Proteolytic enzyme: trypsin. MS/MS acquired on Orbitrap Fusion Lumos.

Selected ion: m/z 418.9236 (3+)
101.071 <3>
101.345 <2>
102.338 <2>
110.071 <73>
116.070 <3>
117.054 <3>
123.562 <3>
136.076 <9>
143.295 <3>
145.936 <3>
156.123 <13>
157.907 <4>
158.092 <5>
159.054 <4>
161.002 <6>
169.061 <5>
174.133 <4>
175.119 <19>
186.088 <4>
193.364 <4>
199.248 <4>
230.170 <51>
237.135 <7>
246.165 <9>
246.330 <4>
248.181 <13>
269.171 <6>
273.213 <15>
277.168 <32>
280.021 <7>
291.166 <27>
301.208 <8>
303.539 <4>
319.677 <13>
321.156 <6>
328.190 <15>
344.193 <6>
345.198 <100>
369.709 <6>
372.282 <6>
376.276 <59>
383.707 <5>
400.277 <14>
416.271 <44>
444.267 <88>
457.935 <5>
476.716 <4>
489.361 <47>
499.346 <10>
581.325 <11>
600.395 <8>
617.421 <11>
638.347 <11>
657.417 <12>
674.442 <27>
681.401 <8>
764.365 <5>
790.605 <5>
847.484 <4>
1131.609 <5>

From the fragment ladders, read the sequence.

Charge 3+ and m/z 418.9236 put the neutral mass of the precursor at 1253.749 Da.

y ladder, starting at 19.018 for water plus a proton, read from the C-terminus:
y1 376.276: +357.258 = K(+229.16)
y2 489.361: +113.085 = L/I
y3 617.421: +128.060 = Q
y4 674.442: +57.021 = G
Final y -> MH+: 580.31 = a gap, left open

Take a proton (1.007) as the start and read the b series from the N-terminus:
b1 345.198: +344.191 = D with the terminal +229.16
b2 444.267: +99.069 = V
b3 581.325: +137.058 = H
b4 638.347: +57.022 = G
From: last b ion; to: whole peptide (MH+ - H2O); difference: 598.40 = a gap, left open

[TMT6plex]-DVHGQLK[TMT6plex] matches; calculated mass 1253.750 Da. These steps cannot tell L from I.

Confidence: confident
Peak labels:
* 376.28 = y1
* 489.36 = y2
* 617.42 = y3
* 674.44 = y4
* 345.20 = b1
* 444.27 = b2
* 581.33 = b3
* 291.17 = b3^2
* 638.35 = b4
* 319.68 = b4^2
* 383.71 = b5^2
* 600.40 = y3-17
* 657.42 = y4-17
* 416.27 = a2
* 158.09 = internal GQ-28
* 186.09 = internal GQ
* 237.14 = internal VH
* 101.07 = Q immonium
* 110.07 = H immonium
* 230.17 = whole tag